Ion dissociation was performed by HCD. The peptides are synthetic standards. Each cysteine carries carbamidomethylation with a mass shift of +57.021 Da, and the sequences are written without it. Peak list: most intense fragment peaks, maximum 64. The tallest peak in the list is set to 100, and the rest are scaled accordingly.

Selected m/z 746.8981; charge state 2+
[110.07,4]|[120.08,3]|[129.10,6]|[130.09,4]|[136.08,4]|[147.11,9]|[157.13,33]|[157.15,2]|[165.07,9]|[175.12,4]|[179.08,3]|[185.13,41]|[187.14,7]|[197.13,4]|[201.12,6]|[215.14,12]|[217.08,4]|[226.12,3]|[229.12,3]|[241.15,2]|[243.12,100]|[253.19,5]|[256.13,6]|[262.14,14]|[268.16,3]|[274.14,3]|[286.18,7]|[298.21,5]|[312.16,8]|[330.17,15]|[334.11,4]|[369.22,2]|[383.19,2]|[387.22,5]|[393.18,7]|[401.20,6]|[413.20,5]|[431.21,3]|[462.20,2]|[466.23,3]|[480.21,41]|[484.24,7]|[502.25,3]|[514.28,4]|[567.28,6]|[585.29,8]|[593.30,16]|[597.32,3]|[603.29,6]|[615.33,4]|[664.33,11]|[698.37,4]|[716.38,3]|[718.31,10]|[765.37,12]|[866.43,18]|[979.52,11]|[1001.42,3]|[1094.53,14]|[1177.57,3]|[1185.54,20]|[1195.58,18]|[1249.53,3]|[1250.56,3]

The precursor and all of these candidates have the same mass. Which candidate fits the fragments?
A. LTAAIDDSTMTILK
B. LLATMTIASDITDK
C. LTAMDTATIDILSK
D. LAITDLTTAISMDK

The answer is D. Ion types: b and y; matched: 3 for A, 5 for B, 3 for C and 15 for D.

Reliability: firm
Matched peaks: 129.10 (y1-H2O) | 130.09 (y1-NH3) | 147.11 (y1) | 157.13 (a2) | 185.13 (b2) | 187.14 (internal-IT-CO) | 197.13 (internal-IT-H2O) | 201.12 (internal-IS) | 215.14 (internal-IT) | 217.08 (internal-TD) | 229.12 (internal-DL) | 256.13 (internal-TTA-H2O) | 262.14 (y2) | 268.16 (internal-AIT-H2O) | 274.14 (internal-TTA) | 286.18 (internal-AIT) | 298.21 (b3) | 312.16 (internal-ITD-H2O) | 330.17 (internal-ITD) | 334.11 (internal-SMD) | 383.19 (y7++) | 387.22 (internal-LTTA) | 393.18 (y3) | 401.20 (internal-AITD) | 431.21 (internal-TDLT) | 462.20 (y4-H2O) | 480.21 (y4) | 514.28 (b5) | 593.30 (y5) | 664.33 (y6) | 765.37 (y7) | 866.43 (y8) | 979.52 (y9) | 1094.53 (y10) | 1177.57 (y11-H2O) | 1195.58 (y11)